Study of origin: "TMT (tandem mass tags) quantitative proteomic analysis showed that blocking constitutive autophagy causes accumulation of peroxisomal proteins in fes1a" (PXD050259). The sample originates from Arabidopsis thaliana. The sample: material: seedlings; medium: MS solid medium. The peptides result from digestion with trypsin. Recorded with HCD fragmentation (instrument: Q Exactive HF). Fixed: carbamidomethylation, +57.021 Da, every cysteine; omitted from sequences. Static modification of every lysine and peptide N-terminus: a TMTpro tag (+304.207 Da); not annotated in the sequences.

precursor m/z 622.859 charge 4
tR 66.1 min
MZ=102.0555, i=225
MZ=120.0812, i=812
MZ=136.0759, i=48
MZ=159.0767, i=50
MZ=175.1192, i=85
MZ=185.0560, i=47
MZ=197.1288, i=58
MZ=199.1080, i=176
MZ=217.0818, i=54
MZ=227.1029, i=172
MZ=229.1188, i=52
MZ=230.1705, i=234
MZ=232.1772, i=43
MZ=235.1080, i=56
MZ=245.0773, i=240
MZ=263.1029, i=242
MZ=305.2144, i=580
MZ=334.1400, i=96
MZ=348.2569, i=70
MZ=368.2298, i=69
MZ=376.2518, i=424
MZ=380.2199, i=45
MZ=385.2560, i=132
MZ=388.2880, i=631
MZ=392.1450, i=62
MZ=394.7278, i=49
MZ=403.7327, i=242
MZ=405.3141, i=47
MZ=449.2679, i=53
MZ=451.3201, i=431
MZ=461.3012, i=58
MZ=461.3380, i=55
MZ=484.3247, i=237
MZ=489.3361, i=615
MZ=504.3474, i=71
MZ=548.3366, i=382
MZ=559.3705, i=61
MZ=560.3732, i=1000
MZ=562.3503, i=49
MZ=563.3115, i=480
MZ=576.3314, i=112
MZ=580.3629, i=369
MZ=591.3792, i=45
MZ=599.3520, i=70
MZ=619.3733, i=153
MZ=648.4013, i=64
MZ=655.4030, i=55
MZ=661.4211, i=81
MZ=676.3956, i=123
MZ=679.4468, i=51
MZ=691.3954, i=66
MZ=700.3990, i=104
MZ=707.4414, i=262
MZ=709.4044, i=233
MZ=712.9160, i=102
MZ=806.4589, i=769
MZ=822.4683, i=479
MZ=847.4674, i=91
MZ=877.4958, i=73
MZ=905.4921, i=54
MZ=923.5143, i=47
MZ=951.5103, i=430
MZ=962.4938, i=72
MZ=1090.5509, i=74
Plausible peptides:
  AIAFDEIDKAPEEK (0.99)
Bonds covered: 13 of 13
Annotation:
MZ=102.0555, i=225, annotation=immonium E
MZ=120.0812, i=812, annotation=immonium F
MZ=136.0759, i=48, annotation=?
MZ=159.0767, i=50, annotation=?
MZ=175.1192, i=85, annotation=?
MZ=185.0560, i=47, annotation=?
MZ=197.1288, i=58, annotation=?
MZ=199.1080, i=176, annotation=PE-CO internal
MZ=217.0818, i=54, annotation=DE-CO internal
MZ=227.1029, i=172, annotation=PE internal
MZ=229.1188, i=52, annotation=ID internal
MZ=230.1705, i=234, annotation=?
MZ=232.1772, i=43, annotation=?
MZ=235.1080, i=56, annotation=FD-CO internal
MZ=245.0773, i=240, annotation=DE internal
MZ=263.1029, i=242, annotation=FD internal
MZ=305.2144, i=580, annotation=tag ion
MZ=334.1400, i=96, annotation=AFD internal
MZ=348.2569, i=70, annotation=a1
MZ=368.2298, i=69, annotation=?
MZ=376.2518, i=424, annotation=b1
MZ=380.2199, i=45, annotation=?
MZ=385.2560, i=132, annotation=?
MZ=388.2880, i=631, annotation=?
MZ=392.1450, i=62, annotation=FDE internal
MZ=394.7278, i=49, annotation=y4-H2O^2+
MZ=403.7327, i=242, annotation=y4^2+
MZ=405.3141, i=47, annotation=?
MZ=449.2679, i=53, annotation=?
MZ=451.3201, i=431, annotation=y1
MZ=461.3012, i=58, annotation=?
MZ=461.3380, i=55, annotation=a2
MZ=484.3247, i=237, annotation=?
MZ=489.3361, i=615, annotation=b2
MZ=504.3474, i=71, annotation=KA internal
MZ=548.3366, i=382, annotation=DK internal
MZ=559.3705, i=61, annotation=?
MZ=560.3732, i=1000, annotation=b3
MZ=562.3503, i=49, annotation=y2-H2O
MZ=563.3115, i=480, annotation=?
MZ=576.3314, i=112, annotation=?
MZ=580.3629, i=369, annotation=y2
MZ=591.3792, i=45, annotation=?
MZ=599.3520, i=70, annotation=?
MZ=619.3733, i=153, annotation=DKA internal
MZ=648.4013, i=64, annotation=?
MZ=655.4030, i=55, annotation=y6^2+
MZ=661.4211, i=81, annotation=IDK internal
MZ=676.3956, i=123, annotation=?
MZ=679.4468, i=51, annotation=a4
MZ=691.3954, i=66, annotation=y3-H2O
MZ=700.3990, i=104, annotation=?
MZ=707.4414, i=262, annotation=b4
MZ=709.4044, i=233, annotation=y3
MZ=712.9160, i=102, annotation=y7^2+
MZ=806.4589, i=769, annotation=y4
MZ=822.4683, i=479, annotation=b5
MZ=847.4674, i=91, annotation=?
MZ=877.4958, i=73, annotation=y5
MZ=905.4921, i=54, annotation=?
MZ=923.5143, i=47, annotation=a6
MZ=951.5103, i=430, annotation=b6
MZ=962.4938, i=72, annotation=?
MZ=1090.5509, i=74, annotation=?
Another precursor seems to contribute: GSNITGADFTDVPLR [z=3] - y1 = 175.1192 | y3 = 385.2560 | b2 = 449.2679 | y4 = 484.3247 | b3 = 563.3115 | y5 = 599.3520 | b4 = 676.3956 | y6 = 700.3990 | y7 = 847.4674 | y8 = 962.4938 | y10 = 1090.5509